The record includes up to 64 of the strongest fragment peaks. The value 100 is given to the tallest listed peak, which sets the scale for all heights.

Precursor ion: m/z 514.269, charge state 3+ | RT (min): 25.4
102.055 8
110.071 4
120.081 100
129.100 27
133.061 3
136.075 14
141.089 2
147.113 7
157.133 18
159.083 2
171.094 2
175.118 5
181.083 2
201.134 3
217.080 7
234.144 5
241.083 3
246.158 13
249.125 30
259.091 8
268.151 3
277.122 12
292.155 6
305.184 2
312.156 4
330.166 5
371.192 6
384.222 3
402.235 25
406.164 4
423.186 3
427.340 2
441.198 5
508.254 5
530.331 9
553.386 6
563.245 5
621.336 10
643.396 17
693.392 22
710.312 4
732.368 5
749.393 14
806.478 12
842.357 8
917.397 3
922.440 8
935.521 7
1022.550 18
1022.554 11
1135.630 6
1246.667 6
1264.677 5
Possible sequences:
* FEELSEIYKPASK (firm)
Modifications: none
Molecular formula: C71H109N15O23
Calculated mass: 1539.7821 Da
Explained intensity: 60%
Bonds covered: 11 of 12
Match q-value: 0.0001
Observed mass: 1539.785 Da
Residues the ladder does not order: F1-E2
Fragment assignments: {"147.11": "y1", "234.14": "y2", "305.18": "y3", "402.24": "y4", "530.33": "y5", "693.39": "y6", "806.48": "y7", "935.52": "y8", "1022.55": "y9", "1135.63": "y10", "1264.68": "y11", "277.12": "b2", "406.16": "b3", "384.22": "y4-H2O", "1246.67": "y11-H2O", "249.13": "a2", "241.08": "int EE-H2O", "259.09": "int EE", "312.16": "int ELS-H2O", "330.17": "int ELS", "102.06": "E immonium", "120.08": "F immonium", "136.08": "Y immonium"}

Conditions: Proteolysis was carried out with trypsin.